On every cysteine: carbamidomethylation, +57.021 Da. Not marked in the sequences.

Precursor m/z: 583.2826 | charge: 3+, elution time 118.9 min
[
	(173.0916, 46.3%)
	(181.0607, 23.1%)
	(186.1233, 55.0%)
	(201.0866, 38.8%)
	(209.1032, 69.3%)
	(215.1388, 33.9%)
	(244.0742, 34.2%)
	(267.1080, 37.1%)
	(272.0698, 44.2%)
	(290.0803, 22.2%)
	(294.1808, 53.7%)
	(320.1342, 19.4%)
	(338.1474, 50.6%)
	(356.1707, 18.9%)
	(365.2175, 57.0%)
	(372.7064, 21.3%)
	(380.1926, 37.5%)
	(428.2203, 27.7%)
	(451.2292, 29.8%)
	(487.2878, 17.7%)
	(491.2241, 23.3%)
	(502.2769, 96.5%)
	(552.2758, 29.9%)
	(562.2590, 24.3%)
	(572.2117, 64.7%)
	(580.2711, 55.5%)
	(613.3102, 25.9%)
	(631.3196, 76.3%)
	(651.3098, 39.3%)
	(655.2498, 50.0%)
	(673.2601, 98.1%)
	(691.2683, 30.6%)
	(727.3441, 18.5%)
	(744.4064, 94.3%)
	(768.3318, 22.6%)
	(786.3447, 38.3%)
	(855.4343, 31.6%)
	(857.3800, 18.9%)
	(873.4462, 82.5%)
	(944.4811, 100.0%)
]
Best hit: ECGKDTLAELEHAFK
Estimated probability: 0.99
Elemental formula: C75H118N20O26S; Theoretical neutral mass: 1746.8247 Da; Precursor mass error: +0.7 ppm; Share of listed intensity explained: 81%; Backbone bonds with an ion: 9 of 14; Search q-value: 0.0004; Protein match: Small ribosomal subunit protein bS6 (rpsF, Q1LLW8); Position in protein: 65-79
Identified fragments: y8 at 944.4811; b6-H2O at 673.2601; y4 at 502.2769; y6 at 744.4064; y7 at 873.4462; y5 at 631.3196; int. HA at 209.1032; b5-H2O at 572.2117; y3 at 365.2175; int. GK at 186.1233; y2 at 294.1808; int. EHA at 338.1474; int. AE-CO at 173.0916; b2-H2O at 272.0698; int. AE at 201.0866; b7-H2O at 786.3447; int. LEH at 380.1926; int. EH at 267.1080; int. TL at 215.1388; y7-H2O at 855.4343; b6 at 691.2683; int. LEHA at 451.2292; y7-H2O²⁺ at 428.2203; y5-H2O at 613.3102; b2 at 290.0803; y6²⁺ at 372.7064; int. EHA-H2O at 320.1342; b8-H2O at 857.3800; int. HAF at 356.1707

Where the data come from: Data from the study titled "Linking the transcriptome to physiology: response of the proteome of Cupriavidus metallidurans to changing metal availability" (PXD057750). Taxonomy: Cupriavidus metallidurans CH34. Recorded for this sample: medium: Tris-buffered mineral salt medium with sodium gluconate. Protein digestion was performed with trypsin. Precursors were fragmented using HCD; instrument: Orbitrap Exploris 480.